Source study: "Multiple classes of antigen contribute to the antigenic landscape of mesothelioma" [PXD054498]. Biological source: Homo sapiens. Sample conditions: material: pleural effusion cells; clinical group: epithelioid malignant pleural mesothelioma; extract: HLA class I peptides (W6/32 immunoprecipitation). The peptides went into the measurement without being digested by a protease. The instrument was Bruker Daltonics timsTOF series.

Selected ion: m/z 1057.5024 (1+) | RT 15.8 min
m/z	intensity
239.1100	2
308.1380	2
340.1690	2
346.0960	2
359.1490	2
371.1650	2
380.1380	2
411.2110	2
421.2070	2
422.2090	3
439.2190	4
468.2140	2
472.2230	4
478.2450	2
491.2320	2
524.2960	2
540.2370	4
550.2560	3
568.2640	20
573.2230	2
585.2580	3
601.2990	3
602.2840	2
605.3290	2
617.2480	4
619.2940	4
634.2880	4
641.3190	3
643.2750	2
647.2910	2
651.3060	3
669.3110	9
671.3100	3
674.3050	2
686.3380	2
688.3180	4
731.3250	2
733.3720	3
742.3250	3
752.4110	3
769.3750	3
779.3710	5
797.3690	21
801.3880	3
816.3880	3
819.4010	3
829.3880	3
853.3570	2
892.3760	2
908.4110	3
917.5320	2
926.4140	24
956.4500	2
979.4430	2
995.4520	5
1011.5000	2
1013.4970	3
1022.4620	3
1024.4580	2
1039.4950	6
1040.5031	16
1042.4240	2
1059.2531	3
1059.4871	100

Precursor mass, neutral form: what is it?
The calculation (m/z − 1.00728) × 1 returns 1056.495 Da.

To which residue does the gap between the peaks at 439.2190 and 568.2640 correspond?
A gap of 129.0450 fits glutamate (E), residue mass 129.0426.

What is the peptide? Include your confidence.
THSLETQEL (confidence 0.99)

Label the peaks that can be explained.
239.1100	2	b2
308.1380	2	unassigned
340.1690	2	unassigned
346.0960	2	unassigned
359.1490	2	internal ETQ
371.1650	2	unassigned
380.1380	2	unassigned
411.2110	2	unassigned
421.2070	2	b4-H2O
422.2090	3	unassigned
439.2190	4	b4
468.2140	2	unassigned
472.2230	4	y4-H2O
478.2450	2	unassigned
491.2320	2	unassigned
524.2960	2	unassigned
540.2370	4	unassigned
550.2560	3	b5-H2O
568.2640	20	b5
573.2230	2	unassigned
585.2580	3	unassigned
601.2990	3	unassigned
602.2840	2	unassigned
605.3290	2	unassigned
617.2480	4	unassigned
619.2940	4	y5
634.2880	4	unassigned
641.3190	3	a6
643.2750	2	unassigned
647.2910	2	unassigned
651.3060	3	b6-H2O
669.3110	9	b6
671.3100	3	unassigned
674.3050	2	unassigned
686.3380	2	unassigned
688.3180	4	unassigned
731.3250	2	unassigned
733.3720	3	unassigned
742.3250	3	unassigned
752.4110	3	unassigned
769.3750	3	a7
779.3710	5	b7-H2O
797.3690	21	b7
801.3880	3	y7-H2O
816.3880	3	unassigned
819.4010	3	y7
829.3880	3	unassigned
853.3570	2	unassigned
892.3760	2	unassigned
908.4110	3	b8-H2O
917.5320	2	unassigned
926.4140	24	b8
956.4500	2	y8
979.4430	2	unassigned
995.4520	5	unassigned
1011.5000	2	unassigned
1013.4970	3	unassigned
1022.4620	3	unassigned
1024.4580	2	unassigned
1039.4950	6	prec-H2O
1040.5031	16	unassigned
1042.4240	2	unassigned
1059.2531	3	unassigned
1059.4871	100	unassigned

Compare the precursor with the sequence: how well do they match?
The calculated m/z comes out at 1057.5160, for an error of -12.9 ppm.

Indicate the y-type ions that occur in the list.
y5, y7 and y8.